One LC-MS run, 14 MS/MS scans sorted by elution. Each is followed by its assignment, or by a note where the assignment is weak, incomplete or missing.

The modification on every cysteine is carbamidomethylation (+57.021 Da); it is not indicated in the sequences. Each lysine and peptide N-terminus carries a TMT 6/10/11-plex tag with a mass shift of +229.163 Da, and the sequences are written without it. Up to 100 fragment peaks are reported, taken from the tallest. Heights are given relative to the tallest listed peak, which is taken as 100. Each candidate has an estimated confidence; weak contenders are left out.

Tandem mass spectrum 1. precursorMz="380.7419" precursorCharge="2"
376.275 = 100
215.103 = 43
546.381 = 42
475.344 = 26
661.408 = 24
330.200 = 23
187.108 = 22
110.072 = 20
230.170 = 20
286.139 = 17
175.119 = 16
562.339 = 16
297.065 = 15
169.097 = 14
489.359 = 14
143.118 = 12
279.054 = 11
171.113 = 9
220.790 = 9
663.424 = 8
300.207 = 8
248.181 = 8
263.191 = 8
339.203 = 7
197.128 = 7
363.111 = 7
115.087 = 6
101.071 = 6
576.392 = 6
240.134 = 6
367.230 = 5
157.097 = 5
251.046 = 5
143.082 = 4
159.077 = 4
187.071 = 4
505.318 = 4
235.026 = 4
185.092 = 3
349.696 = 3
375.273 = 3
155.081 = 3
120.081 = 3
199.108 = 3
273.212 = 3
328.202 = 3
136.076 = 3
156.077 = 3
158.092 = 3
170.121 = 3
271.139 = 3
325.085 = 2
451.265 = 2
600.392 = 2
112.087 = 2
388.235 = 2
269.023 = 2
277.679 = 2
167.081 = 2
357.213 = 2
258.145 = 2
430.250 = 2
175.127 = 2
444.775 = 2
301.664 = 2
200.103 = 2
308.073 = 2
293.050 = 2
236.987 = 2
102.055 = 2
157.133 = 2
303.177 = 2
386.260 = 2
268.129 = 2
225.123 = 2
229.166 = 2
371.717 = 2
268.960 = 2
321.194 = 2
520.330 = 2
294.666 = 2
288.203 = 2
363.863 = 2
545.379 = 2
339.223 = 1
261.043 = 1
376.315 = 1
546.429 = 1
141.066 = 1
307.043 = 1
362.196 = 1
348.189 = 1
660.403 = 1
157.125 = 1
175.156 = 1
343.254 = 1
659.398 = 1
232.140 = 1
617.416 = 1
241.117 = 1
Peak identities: none made
Candidate: unidentified
Observed mass: 759.469 Da

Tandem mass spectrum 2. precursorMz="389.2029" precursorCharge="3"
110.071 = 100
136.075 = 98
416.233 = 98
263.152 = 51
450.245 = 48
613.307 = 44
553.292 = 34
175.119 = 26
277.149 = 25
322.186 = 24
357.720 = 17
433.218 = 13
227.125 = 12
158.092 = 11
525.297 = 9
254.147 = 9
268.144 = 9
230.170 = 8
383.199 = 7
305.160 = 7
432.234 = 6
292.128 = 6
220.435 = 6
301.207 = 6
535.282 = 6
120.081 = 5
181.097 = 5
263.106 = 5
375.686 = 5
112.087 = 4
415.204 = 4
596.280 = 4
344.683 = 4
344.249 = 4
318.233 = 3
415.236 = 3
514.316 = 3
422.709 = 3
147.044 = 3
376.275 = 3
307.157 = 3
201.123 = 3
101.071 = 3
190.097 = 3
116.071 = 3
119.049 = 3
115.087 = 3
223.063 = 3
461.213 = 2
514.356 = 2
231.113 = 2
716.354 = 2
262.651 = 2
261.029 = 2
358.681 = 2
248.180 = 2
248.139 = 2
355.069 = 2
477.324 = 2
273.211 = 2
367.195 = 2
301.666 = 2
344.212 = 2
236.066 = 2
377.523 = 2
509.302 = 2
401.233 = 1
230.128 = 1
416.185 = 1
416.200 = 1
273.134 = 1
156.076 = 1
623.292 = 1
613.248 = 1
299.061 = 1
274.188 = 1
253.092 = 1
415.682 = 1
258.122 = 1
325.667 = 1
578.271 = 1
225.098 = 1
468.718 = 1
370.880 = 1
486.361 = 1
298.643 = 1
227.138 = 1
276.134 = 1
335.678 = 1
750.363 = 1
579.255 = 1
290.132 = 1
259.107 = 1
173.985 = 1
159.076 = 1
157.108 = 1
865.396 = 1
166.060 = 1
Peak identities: none made
Candidate: unassigned
Observed mass: 1164.587 Da

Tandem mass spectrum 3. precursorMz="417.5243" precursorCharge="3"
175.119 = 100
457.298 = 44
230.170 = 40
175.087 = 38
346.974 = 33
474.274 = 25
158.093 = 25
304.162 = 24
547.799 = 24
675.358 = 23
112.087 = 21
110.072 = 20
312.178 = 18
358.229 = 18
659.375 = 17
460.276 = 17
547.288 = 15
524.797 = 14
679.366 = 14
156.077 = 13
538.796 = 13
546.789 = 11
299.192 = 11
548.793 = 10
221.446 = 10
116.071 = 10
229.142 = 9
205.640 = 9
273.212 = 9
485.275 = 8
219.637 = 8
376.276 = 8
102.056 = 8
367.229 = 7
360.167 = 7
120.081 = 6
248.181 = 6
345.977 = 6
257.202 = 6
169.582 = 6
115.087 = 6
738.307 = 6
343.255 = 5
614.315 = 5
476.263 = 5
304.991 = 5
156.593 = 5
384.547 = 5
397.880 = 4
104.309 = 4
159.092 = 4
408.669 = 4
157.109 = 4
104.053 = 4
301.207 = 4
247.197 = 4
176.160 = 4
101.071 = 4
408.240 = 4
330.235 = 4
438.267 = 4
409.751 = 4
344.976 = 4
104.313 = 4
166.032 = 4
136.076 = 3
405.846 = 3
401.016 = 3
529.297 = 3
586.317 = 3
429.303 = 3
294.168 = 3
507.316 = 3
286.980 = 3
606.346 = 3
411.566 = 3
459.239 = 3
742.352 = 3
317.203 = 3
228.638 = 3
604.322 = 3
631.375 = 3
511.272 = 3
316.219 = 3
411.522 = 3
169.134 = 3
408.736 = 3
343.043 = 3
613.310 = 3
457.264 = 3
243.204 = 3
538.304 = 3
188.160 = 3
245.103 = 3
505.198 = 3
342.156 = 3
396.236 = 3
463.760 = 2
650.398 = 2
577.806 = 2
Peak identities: none made
Candidate: no confident match
Observed mass: 1249.551 Da

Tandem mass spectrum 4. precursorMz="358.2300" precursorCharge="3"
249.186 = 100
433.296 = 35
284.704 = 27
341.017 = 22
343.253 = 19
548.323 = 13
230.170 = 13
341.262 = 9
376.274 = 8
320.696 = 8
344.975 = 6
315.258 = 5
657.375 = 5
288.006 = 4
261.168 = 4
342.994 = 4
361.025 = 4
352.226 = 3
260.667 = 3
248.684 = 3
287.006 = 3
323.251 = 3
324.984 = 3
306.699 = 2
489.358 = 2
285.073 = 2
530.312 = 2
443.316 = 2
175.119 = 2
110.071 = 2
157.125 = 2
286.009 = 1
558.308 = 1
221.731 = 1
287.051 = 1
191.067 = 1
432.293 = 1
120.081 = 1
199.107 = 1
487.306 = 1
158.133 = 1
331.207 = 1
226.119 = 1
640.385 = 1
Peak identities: none made
Candidate: no confident match
Observed mass: 1071.668 Da

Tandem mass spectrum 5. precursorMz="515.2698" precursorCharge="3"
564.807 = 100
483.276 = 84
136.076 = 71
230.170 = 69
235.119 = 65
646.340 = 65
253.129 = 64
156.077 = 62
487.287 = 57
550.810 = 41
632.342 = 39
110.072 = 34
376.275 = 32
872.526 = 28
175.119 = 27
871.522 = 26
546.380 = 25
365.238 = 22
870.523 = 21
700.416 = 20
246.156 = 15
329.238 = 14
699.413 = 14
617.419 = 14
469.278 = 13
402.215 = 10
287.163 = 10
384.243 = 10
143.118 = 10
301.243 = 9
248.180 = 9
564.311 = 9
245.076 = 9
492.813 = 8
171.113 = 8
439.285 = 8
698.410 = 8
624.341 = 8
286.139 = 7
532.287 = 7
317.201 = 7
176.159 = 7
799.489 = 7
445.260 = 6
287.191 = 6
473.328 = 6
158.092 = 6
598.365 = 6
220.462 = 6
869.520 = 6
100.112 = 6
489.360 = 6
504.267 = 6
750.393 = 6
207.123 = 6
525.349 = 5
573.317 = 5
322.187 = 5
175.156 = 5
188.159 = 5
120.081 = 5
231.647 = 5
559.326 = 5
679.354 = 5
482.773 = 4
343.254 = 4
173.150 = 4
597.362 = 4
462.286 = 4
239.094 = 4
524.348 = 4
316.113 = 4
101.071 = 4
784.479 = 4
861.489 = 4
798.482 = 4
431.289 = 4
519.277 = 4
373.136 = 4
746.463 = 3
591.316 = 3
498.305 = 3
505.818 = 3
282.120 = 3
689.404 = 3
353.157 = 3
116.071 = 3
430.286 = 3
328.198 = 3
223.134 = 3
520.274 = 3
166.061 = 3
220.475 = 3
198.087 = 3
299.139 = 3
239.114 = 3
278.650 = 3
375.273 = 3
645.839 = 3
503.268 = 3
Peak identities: none made
Candidate: none found
Observed mass: 1542.788 Da

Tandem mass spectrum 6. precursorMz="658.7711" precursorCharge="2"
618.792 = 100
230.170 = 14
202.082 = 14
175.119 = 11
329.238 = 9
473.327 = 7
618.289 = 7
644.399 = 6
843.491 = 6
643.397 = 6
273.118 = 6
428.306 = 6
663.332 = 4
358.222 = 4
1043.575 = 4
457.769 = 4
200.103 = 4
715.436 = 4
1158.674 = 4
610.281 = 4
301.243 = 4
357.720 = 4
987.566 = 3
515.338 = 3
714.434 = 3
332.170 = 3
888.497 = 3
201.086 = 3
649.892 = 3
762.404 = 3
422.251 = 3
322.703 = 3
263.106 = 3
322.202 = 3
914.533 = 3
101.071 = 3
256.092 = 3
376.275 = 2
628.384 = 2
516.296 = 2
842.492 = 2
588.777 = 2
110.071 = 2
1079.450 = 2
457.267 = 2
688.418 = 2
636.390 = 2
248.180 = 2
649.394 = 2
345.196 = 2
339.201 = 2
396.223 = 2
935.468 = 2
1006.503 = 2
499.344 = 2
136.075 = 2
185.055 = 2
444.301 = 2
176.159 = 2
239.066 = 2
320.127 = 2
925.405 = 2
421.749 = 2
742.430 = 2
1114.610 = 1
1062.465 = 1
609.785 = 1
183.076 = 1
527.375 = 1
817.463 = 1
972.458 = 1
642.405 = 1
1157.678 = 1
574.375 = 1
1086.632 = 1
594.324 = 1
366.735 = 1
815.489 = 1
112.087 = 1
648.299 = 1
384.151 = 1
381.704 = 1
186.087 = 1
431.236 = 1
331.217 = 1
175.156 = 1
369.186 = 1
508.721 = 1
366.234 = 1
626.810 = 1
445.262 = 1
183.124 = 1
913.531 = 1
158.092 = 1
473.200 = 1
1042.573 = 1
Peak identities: none made
Candidate: no confident match
Observed mass: 1315.528 Da

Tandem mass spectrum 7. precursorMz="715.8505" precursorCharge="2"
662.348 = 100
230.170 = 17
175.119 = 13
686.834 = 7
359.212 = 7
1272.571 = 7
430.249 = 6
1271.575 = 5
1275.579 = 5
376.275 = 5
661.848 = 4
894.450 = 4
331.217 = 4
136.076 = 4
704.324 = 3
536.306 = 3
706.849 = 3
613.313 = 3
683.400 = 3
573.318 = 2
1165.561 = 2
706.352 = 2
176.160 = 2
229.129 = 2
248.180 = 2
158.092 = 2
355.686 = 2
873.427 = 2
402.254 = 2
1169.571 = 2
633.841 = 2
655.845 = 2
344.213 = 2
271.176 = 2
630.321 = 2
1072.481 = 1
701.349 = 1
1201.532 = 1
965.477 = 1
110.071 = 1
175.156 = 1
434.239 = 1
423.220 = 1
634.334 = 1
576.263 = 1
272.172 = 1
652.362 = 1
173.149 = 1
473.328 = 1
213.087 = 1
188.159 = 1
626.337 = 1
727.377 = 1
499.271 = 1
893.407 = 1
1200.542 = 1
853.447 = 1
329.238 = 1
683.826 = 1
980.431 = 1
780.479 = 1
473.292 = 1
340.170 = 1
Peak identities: none made
Candidate: no confident match
Observed mass: 1429.686 Da

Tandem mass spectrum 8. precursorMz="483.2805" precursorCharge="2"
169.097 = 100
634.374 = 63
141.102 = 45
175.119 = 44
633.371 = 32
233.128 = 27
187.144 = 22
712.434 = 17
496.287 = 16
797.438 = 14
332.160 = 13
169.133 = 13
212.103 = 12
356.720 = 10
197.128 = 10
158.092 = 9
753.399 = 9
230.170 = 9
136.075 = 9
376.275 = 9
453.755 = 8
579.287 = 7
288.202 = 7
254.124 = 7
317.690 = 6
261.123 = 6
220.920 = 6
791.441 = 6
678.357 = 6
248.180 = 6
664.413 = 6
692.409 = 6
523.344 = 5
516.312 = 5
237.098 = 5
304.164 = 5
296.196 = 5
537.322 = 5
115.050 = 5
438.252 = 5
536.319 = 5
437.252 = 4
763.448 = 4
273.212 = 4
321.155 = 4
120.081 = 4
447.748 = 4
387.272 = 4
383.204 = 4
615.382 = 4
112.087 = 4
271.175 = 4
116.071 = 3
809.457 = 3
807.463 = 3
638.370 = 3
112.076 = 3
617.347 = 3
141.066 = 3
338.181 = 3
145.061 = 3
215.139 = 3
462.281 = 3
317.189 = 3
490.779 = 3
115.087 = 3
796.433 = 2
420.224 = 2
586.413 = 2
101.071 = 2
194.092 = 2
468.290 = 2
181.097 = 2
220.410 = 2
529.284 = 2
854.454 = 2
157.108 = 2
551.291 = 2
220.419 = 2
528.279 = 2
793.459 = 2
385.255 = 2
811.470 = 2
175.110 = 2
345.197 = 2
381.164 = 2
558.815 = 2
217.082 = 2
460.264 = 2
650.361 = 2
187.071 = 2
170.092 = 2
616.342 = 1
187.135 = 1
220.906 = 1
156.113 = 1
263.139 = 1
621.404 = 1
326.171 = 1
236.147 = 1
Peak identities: none made
Candidate: no peptide assigned
Observed mass: 964.546 Da

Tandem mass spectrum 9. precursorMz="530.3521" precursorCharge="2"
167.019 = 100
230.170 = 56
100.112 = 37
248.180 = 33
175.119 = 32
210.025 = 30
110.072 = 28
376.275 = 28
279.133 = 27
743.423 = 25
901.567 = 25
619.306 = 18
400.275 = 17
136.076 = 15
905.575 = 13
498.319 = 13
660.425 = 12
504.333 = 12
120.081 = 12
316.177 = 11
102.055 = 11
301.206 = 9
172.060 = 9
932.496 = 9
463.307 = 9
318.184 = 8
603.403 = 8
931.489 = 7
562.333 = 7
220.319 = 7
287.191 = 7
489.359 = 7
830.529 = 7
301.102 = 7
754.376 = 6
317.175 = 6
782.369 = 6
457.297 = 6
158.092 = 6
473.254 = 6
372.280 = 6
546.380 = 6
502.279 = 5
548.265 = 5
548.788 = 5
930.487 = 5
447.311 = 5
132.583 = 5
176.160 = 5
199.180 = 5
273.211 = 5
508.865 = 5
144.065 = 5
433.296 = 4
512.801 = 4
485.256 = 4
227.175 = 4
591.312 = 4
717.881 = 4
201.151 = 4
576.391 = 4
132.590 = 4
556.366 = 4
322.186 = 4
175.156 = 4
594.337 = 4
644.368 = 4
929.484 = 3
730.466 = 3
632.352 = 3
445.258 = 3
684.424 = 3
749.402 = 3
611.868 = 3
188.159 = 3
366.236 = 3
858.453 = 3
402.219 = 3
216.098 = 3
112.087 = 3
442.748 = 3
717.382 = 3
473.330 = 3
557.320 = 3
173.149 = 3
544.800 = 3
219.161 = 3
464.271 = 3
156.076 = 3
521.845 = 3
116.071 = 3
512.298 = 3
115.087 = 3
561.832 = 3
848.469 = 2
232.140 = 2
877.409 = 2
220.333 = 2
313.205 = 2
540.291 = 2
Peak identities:
376.275  y1
447.311  y2
504.333  y3
603.403  y4
660.425  y5
287.191  b1
400.275  b2
457.297  b3
556.366  b4
684.424  b6
372.280  a2
230.170  tag ion
Candidate: GLGVGAK
Certainty: good, 85%
Next best: -
Chemical formula: C42[13C]8H88N10[15N]2O12
Theoretical neutral mass: 1058.6854 Da
Mass error: +4.0 ppm
Observed mass: 1058.690 Da

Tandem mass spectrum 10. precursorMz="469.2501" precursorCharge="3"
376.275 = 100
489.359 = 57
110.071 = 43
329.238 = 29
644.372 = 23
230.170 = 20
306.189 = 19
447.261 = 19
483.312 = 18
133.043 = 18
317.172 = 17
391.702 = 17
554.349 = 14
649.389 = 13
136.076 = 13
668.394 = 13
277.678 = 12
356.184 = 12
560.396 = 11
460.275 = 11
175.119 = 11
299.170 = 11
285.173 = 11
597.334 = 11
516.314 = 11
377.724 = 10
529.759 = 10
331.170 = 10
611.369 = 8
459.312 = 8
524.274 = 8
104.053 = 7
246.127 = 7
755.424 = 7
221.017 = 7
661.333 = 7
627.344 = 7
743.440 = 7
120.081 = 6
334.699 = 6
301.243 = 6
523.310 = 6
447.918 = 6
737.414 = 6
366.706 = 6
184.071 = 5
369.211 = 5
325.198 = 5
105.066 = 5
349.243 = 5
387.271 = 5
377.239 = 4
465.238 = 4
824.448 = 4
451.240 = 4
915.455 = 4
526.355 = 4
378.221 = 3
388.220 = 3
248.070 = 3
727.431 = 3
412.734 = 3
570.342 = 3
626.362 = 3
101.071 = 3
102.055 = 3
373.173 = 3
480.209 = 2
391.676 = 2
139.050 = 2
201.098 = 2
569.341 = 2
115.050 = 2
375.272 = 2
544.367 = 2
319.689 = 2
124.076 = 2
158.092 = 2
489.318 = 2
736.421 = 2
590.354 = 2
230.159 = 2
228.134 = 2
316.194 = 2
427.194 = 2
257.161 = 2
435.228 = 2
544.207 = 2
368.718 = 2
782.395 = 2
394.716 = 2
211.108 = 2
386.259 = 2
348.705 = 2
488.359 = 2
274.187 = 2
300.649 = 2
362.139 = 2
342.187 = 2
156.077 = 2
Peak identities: none made
Candidate: no peptide assigned
Observed mass: 1404.728 Da
Seems to contain ions of: FM[Oxidation]HVQELVR, 3+, precursor 468.59. Ions: y1 175.119, y2 274.187, y3 387.271, y4 516.314, b2 524.274, y5 644.372, b3 661.333, y6 743.440

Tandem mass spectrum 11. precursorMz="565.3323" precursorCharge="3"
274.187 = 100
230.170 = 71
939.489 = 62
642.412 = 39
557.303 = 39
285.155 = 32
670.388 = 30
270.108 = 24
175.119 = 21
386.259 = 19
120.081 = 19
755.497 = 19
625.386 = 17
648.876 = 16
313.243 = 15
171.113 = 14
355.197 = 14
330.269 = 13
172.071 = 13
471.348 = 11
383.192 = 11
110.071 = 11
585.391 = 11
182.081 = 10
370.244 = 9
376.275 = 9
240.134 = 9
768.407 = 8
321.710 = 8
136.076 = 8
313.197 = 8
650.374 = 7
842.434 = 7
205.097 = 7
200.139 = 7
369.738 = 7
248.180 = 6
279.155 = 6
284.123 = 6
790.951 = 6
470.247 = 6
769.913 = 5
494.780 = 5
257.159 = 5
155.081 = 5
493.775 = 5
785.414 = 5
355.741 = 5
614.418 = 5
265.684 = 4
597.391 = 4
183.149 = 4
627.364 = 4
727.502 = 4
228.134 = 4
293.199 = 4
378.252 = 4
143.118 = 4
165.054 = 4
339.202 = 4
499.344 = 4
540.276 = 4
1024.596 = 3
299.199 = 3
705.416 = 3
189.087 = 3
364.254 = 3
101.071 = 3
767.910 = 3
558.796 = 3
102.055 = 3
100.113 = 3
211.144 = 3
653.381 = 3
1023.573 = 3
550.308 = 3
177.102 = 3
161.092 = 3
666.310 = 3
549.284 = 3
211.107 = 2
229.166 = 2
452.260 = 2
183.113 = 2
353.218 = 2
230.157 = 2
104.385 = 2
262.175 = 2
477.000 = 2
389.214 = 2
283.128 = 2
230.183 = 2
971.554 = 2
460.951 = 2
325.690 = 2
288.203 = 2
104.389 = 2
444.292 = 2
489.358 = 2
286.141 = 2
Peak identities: none made
Candidate: no confident match
Observed mass: 1692.975 Da

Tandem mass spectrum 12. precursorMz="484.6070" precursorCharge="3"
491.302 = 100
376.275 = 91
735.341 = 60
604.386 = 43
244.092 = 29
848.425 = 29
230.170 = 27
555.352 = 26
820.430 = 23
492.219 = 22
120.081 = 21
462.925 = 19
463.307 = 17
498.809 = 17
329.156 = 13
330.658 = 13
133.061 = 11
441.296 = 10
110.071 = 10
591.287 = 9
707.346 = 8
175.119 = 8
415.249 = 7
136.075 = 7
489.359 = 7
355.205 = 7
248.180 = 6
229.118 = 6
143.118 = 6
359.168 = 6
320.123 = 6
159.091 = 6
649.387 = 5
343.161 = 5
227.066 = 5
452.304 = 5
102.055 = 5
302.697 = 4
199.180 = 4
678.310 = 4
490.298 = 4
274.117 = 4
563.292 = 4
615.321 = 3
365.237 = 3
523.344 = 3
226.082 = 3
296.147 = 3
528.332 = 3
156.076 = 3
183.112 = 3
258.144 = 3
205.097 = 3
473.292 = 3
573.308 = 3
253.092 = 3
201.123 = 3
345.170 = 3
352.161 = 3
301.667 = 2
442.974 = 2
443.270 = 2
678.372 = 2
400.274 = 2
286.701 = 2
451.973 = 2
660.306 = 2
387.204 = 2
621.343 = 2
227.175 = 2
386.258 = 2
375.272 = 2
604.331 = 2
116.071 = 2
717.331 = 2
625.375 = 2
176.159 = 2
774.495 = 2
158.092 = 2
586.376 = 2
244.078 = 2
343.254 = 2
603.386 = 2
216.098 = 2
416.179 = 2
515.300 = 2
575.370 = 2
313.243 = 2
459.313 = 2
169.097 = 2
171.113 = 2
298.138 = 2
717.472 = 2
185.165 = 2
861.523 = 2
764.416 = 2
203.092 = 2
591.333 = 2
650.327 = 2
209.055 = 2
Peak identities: none made
Candidate: not identified
Observed mass: 1450.799 Da

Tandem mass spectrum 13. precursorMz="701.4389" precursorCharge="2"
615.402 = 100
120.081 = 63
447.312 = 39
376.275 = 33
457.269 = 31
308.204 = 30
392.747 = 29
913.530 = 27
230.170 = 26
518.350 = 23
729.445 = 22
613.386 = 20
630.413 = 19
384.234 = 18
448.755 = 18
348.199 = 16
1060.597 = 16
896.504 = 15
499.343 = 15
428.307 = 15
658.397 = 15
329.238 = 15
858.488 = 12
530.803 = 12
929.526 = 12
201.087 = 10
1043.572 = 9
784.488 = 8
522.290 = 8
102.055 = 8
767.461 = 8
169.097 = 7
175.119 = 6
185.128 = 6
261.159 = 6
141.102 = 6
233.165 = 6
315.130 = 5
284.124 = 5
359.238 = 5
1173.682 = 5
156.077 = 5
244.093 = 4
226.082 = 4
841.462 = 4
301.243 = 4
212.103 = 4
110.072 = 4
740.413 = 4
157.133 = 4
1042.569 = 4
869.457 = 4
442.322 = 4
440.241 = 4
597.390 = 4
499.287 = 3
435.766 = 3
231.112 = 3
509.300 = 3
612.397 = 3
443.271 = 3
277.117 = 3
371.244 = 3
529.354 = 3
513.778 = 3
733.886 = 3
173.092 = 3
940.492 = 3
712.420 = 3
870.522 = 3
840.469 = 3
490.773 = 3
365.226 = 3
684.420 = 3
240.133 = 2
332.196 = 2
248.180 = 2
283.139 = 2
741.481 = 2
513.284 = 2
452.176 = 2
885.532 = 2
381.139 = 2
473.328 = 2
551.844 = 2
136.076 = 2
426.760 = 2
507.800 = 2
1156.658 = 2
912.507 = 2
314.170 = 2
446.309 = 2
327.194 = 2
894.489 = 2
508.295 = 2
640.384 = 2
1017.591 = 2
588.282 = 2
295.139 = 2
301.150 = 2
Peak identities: none made
Candidate: no confident match
Observed mass: 1400.863 Da

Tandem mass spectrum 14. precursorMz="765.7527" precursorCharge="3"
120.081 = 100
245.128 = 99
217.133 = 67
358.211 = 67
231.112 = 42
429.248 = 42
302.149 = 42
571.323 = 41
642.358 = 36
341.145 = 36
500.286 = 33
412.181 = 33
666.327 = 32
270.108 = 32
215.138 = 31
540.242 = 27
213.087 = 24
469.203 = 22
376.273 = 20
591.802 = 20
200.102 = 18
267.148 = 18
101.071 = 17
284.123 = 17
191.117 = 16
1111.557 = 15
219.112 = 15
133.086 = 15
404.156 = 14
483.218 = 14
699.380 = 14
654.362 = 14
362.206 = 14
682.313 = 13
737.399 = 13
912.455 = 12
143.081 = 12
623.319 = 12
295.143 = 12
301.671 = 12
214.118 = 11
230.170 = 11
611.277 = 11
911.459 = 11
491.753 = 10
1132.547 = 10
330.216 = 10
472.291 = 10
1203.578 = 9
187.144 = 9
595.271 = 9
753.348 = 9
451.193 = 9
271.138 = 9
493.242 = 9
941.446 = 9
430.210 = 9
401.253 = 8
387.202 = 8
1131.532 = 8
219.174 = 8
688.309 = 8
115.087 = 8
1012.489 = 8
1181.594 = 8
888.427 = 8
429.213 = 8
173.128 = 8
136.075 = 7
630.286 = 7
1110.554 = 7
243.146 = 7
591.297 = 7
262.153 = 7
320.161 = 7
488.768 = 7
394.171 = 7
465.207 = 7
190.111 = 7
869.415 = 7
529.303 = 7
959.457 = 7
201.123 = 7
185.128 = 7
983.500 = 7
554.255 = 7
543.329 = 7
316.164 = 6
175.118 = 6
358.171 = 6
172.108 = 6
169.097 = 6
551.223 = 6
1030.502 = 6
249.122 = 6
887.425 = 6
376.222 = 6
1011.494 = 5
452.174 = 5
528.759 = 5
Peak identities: none made
Candidate: not identified
Observed mass: 2294.236 Da

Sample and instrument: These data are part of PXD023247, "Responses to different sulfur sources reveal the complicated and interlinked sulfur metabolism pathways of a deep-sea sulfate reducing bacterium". Sampled organism(s): Oceanidesulfovibrio marinus. Recorded for this sample: run type: fraction series; strain: CS1; material: cells. Digestion was done with trypsin. Acquisition: HCD on Q Exactive Plus.